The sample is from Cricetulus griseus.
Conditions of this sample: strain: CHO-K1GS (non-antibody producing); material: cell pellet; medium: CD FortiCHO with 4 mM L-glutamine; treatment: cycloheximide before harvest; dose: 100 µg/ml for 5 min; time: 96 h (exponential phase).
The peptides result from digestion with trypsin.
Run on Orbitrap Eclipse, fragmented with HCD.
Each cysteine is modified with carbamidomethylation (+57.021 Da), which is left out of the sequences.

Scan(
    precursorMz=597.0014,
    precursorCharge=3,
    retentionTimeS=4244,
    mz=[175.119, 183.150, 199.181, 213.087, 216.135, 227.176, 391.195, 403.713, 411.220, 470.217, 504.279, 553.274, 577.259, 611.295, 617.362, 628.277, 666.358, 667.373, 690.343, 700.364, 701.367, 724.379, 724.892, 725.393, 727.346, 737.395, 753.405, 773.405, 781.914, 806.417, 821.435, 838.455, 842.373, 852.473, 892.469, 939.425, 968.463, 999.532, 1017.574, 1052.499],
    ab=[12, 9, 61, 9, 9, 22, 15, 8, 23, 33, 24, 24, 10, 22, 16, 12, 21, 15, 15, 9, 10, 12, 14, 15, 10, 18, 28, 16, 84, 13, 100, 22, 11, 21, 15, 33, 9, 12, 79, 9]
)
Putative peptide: LLNDTSKPVGFLLSER
Posterior probability: 99%
Theoretical neutral mass: 1787.9781 Da
Share of listed intensity explained: 45%
Bonds covered: 9 of 15
Source protein: BRCA2 and CDKN1A-interacting protein (Bccip, G3IGN7)
Species: Cricetulus griseus
Measured neutral mass: 1787.982 Da
Order not shown by the fragments: T5-K7, P8-F11, S14-E15
Assignments:
  175.119 y1
  199.181 a2
  216.135 int SK
  227.176 b2
  391.195 y3
  504.279 y4
  617.362 y5
  667.373 y12++
  724.892 y13++
  725.393 y13++ isotope
  773.405 y14-NH3++
  781.914 y14++
  838.455 y15++
  1017.574 y9
Probably mixed in: AHGSSILACAPLYSWR, 3+, precursor 596.97. Ions: b6 553.274, y4 611.295, b7 666.358, y5 724.379, b8 737.395, y6 821.435, y7 892.469, b10 968.463, y8 1052.499